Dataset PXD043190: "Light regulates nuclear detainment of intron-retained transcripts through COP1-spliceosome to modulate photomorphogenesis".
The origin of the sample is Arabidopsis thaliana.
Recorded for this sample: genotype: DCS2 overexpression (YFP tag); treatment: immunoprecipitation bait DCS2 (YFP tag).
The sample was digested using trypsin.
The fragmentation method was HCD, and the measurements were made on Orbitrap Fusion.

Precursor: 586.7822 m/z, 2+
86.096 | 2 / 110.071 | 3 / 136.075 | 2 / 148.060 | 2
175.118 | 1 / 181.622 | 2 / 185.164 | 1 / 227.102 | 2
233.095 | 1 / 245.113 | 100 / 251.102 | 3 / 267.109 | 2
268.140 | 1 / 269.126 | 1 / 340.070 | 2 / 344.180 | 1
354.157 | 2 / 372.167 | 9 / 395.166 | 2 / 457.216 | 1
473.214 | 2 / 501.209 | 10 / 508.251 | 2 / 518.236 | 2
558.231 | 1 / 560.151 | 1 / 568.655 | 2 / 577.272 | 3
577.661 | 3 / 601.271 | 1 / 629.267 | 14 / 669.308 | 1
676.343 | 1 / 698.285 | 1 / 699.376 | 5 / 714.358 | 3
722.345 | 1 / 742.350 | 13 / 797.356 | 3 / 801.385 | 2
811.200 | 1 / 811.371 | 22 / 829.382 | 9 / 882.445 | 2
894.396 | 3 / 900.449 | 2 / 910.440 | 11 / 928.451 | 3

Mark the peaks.
148.060	y1 +E
245.113	y2 +P
344.180	y3 +V
372.167	b3 +AYH
501.209	b4 +E
629.267	b5 +Q
742.350	b6 +L
829.382	b7 +S
928.451	b8 +V
227.102	y2-H2O
354.157	b3-H2O
811.371	b7-H2O
910.440	b8-H2O
473.214	a4
601.271	a5
714.358	a6
801.385	a7
267.109	internal-HE
395.166	internal-HEQ
508.251	internal-HEQL
558.231	internal-YHEQ
86.096	immonium L/I
110.071	immonium H
136.075	immonium Y

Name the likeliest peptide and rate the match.
* AYHEQLSVPE (high)

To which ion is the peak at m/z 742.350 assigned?
The ion b6 accounts for m/z 742.350: the first 6 residues (AYHEQL), charge 1+.